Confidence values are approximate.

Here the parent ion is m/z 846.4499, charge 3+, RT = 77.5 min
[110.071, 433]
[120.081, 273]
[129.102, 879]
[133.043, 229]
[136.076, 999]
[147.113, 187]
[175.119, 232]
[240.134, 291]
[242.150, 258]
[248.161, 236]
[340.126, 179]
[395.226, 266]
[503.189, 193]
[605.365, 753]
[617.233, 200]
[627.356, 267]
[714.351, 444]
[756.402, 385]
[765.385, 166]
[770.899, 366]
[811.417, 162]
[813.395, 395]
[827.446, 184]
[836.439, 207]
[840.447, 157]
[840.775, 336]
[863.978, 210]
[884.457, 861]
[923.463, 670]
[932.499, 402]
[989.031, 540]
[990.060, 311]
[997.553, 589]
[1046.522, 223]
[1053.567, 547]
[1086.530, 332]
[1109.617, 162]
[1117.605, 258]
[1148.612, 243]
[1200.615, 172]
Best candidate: SSEKELHRGFQQLLQELNQPR
How sure: 90%
Other contenders: none
Calculated monoisotopic mass: 2536.3146 Da
Mass error: +5.2 ppm
Explained intensity: 47%
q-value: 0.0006
Source protein: Plasma serine protease inhibitor (SERPINA5, P05154)
Protein positions: 102-122
Organism: Homo sapiens
Observed mass: 2536.328 Da
Residues whose order the peaks leave open: S1-E3, R8-Q12, L17-P20
Peak annotations: [(175.119, "y1"), (627.356, "y5"), (756.402, "y6"), (884.457, "y7"), (997.553, "y8"), (863.978, "y14^2+"), (932.499, "y15^2+"), (989.031, "y16^2+"), (1053.567, "y17^2+"), (1117.605, "y18^2+"), (714.351, "b12^2+"), (770.899, "b13^2+"), (827.446, "b14^2+"), (840.447, "precursor-18^3+"), (840.775, "precursor-17^3+"), (242.150, "QL internal"), (110.071, "imm. H"), (120.081, "imm. F")]

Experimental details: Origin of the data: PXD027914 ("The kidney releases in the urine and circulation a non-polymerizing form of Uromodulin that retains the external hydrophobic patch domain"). Derived from Homo sapiens. Conditions of this sample: material: urine; method: Orbitrap Exploris 480, FAIMS 3 compensation voltages, 180 min gradient. The sample was digested using trypsin. Ion dissociation was performed by HCD.